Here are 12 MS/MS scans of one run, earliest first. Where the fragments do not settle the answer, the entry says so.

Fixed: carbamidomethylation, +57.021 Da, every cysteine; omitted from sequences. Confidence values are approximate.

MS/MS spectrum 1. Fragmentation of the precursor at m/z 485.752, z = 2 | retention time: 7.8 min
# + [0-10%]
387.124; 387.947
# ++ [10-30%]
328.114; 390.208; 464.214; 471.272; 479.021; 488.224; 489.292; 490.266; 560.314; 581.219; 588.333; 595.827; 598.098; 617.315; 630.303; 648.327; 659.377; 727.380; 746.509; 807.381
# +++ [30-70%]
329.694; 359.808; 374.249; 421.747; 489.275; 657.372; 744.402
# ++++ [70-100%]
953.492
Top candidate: (pyro)-QTPATVNTR
Conf.: 90%
Theoretical neutral mass: 969.4880 Da
Matched intensity: 12%
Bond coverage: 2 of 8
Identified fragments: 489.275 -> y4; 390.208 -> y3; 464.214 -> b5-H2O; 471.272 -> y4-H2O

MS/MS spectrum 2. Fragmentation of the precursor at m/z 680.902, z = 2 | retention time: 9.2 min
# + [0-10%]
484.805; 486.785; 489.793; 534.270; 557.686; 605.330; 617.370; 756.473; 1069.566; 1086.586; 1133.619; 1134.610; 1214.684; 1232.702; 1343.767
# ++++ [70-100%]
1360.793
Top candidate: KVYVDRPVEKK
Conf.: 90%
Theoretical neutral mass: 1359.7874 Da
Matched intensity: 88%
Bond coverage: 5 of 10
Identified fragments: 1360.793 -> p; 1214.684 -> b10; 1232.702 -> y10; 756.473 -> y6; 1086.586 -> b9; 1133.619 -> y9; 1069.566 -> b9-NH3; 605.330 -> b5

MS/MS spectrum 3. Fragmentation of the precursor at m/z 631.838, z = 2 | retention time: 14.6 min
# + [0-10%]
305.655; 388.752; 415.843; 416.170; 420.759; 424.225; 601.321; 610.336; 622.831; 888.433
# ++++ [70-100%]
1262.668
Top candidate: TTLATREDSLR
Conf.: 60%
Identified fragments: 1262.668 -> p; 888.433 -> b8; 622.831 -> p-H2O++

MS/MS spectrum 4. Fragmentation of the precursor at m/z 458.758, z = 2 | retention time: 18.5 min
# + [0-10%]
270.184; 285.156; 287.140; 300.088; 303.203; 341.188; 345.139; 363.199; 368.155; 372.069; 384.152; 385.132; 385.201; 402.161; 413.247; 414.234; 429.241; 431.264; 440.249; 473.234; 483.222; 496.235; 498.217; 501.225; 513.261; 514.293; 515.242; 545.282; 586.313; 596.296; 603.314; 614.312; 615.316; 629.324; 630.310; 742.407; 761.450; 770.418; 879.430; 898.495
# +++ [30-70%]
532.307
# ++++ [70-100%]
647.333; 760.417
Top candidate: GVLDTQGVK
Conf.: 99%
Theoretical neutral mass: 915.5025 Da
Matched intensity: 86%
Bond coverage: 6 of 8
Identified fragments: 760.417 -> y7; 647.333 -> y6; 532.307 -> y5; 629.324 -> y6-H2O; 303.203 -> y3; 742.407 -> y7-H2O; 402.161 -> internal DTQG; 431.264 -> y4; 630.310 -> y6-NH3; 596.296 -> b6-H2O; 414.234 -> y4-NH3; 614.312 -> b6; 385.201 -> b4; 413.247 -> y4-H2O; 345.139 -> internal DTQ; 270.184 -> b3; 514.293 -> y5-H2O; 770.418 -> b8; 285.156 -> internal QGV

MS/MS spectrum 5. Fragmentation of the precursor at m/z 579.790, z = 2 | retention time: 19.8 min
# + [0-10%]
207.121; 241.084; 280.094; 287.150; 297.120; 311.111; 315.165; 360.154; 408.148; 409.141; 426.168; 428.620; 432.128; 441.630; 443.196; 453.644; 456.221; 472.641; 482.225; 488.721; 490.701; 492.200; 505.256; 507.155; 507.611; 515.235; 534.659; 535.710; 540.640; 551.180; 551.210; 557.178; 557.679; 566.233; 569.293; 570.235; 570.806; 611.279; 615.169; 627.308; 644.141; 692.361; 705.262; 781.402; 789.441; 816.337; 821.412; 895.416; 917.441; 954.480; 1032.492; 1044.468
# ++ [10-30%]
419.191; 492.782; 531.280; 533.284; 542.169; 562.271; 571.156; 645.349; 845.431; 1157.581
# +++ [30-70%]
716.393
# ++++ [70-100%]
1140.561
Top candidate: QGQEALLEDR
Conf.: 99%
Theoretical neutral mass: 1157.5677 Da
Matched intensity: 18%
Bond coverage: 5 of 9
Identified fragments: 716.393 -> y6; 645.349 -> y5; 419.191 -> y3; 845.431 -> y7; 297.120 -> b3-NH3; 627.308 -> b6; 426.168 -> b4-NH3; 443.196 -> b4

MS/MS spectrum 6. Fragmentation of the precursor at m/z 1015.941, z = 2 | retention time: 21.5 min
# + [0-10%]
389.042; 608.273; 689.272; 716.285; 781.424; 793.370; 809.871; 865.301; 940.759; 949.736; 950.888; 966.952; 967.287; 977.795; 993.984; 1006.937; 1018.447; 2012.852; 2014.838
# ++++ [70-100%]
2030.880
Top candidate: QKLGYDCNCVNANGDFR
Conf.: 60%
Identified fragments: 2030.880 -> p; 1006.937 -> p-H2O++; 793.370 -> y7; 608.273 -> y5

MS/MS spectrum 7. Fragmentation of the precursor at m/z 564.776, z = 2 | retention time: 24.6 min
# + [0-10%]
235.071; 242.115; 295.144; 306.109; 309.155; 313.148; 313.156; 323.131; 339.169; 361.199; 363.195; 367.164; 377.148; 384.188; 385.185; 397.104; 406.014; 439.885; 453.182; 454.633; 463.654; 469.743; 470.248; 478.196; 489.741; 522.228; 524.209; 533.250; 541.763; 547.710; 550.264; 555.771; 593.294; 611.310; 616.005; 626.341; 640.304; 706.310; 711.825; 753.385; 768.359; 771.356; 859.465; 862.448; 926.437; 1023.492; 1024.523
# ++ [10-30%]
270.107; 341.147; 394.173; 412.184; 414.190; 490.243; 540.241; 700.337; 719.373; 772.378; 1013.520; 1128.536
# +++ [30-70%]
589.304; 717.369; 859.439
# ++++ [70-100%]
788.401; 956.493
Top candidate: DGPAAQVEWR
Conf.: 99%
Theoretical neutral mass: 1127.5360 Da
Matched intensity: 70%
Bond coverage: 8 of 9
Identified fragments: 788.401 -> y6; 956.493 -> y8; 717.369 -> y5; 859.439 -> y7; 589.304 -> y4; 490.243 -> y3; 540.241 -> b6; 412.184 -> b5; 341.147 -> b4; 1013.520 -> y9; 270.107 -> b3; 700.337 -> y5-NH3; 394.173 -> b5-H2O; 361.199 -> y2; 384.188 -> a5; 555.771 -> p-H2O++; 522.228 -> b6-H2O; 242.115 -> a3; 323.131 -> b4-H2O; 768.359 -> b8; 469.743 -> y8-H2O++

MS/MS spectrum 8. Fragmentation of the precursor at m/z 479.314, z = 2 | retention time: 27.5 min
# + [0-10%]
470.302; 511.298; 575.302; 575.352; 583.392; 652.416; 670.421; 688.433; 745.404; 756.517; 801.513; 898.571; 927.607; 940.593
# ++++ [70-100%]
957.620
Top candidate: RILSLSIR
Conf.: 99%
Theoretical neutral mass: 956.6131 Da
Matched intensity: 83%
Bond coverage: 6 of 7
Identified fragments: 957.620 -> p; 670.421 -> b6; 470.302 -> b4; 801.513 -> y7; 688.433 -> y6; 575.352 -> y5; 652.416 -> b6-H2O; 583.392 -> b5

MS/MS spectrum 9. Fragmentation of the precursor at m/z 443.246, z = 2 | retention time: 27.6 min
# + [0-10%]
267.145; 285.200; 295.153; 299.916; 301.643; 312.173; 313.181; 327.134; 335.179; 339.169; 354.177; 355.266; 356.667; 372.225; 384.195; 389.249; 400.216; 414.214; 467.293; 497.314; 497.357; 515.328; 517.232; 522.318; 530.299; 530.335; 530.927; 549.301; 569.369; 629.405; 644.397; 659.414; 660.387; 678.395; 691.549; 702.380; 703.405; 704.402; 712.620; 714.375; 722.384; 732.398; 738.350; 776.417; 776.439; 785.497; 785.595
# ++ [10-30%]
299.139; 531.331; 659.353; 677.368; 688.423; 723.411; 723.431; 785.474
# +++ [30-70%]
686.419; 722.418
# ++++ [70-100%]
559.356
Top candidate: YYGLLTR
Conf.: 80%
Identified fragments: 559.356 -> y5; 722.418 -> y6; 299.139 -> a2; 389.249 -> y3; 704.402 -> y6-H2O; 327.134 -> b2; 372.225 -> y3-NH3

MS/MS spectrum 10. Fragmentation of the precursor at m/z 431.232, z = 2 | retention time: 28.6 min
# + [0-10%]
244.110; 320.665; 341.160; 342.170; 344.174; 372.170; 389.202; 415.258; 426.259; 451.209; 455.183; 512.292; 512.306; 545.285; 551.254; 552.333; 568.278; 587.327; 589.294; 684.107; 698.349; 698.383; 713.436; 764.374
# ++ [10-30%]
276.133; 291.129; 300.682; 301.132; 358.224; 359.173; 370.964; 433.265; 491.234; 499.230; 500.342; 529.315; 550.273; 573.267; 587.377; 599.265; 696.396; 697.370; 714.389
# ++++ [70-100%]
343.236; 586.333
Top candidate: FQGWPVK
Conf.: 98%
Theoretical neutral mass: 860.4545 Da
Matched intensity: 45%
Bond coverage: 4 of 6
Identified fragments: 343.236 -> y3; 586.333 -> y5; 714.389 -> y6; 276.133 -> b2; 529.315 -> y4; 697.370 -> y6-NH3; 599.265 -> b5-NH3; 512.292 -> y4-NH3; 341.160 -> internal GWP; 244.110 -> internal GW

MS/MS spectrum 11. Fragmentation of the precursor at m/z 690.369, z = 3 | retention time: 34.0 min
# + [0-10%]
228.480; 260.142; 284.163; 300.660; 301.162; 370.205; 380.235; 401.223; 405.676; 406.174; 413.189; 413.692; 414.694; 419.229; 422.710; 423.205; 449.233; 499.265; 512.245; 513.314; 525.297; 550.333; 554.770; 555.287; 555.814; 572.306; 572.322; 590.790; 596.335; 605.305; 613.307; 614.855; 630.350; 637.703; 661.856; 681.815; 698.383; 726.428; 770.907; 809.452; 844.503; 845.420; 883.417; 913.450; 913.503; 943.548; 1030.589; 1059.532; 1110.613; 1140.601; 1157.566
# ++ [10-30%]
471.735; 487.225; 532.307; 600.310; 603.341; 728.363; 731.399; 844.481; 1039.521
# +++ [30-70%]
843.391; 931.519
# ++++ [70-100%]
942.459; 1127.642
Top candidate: RSENLQDVPVSIQALGSQK
Conf.: 99%
Theoretical neutral mass: 2068.0913 Da
Matched intensity: 74%
Bond coverage: 13 of 18
Identified fragments: 1127.642 -> y11; 942.459 -> b8; 843.391 -> b7; 931.519 -> y9; 487.225 -> b4; 603.341 -> y6; 731.399 -> y7; 728.363 -> b6; 600.310 -> b5; 844.481 -> y8; 1039.521 -> b9; 471.735 -> b8++; 532.307 -> y5; 596.335 -> internal PVSIQA; 419.229 -> y4; 1030.589 -> y10; 613.307 -> b11++; 1110.613 -> y11-NH3; 300.660 -> b5++; 913.503 -> y17++; 413.692 -> b7-NH3++; 413.189 -> b7-H2O++; 370.205 -> internal QALG; 555.814 -> y11-NH3++

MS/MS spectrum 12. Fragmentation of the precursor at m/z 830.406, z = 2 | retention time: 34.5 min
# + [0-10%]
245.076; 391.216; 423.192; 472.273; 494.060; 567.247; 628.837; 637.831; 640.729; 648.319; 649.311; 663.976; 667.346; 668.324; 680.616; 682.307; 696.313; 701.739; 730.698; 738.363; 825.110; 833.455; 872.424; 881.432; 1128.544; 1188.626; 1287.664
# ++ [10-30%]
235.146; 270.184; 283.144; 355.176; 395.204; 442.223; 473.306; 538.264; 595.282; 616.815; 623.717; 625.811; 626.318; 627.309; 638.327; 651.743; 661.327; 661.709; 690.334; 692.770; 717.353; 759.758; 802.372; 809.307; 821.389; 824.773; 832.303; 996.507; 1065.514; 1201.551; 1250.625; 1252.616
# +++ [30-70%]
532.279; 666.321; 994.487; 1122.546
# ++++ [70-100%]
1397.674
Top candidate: VYFGAGAYGIEAASQR
Conf.: 90%
Theoretical neutral mass: 1658.8053 Da
Matched intensity: 51%
Bond coverage: 7 of 15
Identified fragments: 1397.674 -> y14; 994.487 -> y9; 532.279 -> y5; 1122.546 -> y11; 666.321 -> b7; 661.327 -> y6; 235.146 -> a2; 690.334 -> y14-H2O++; 1250.625 -> y13; 1065.514 -> y10; 821.389 -> p-H2O++; 626.318 -> y13++ 13C; 595.282 -> b6; 538.264 -> b5; 1252.616 -> b13-H2O; 638.327 -> a7; 625.811 -> y13++; 1128.544 -> b11; 648.319 -> b7-H2O

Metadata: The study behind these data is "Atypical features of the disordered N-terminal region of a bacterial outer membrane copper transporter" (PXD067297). The biological source of the sample is Caulobacter vibrioides NA1000. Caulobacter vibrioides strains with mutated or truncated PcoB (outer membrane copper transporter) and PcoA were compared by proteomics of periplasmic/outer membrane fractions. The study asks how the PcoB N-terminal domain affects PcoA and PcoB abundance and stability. The sample: strain: NA1000; medium: PYE. Cleaved with trypsin. Instrument for these spectra: timsTOF Pro.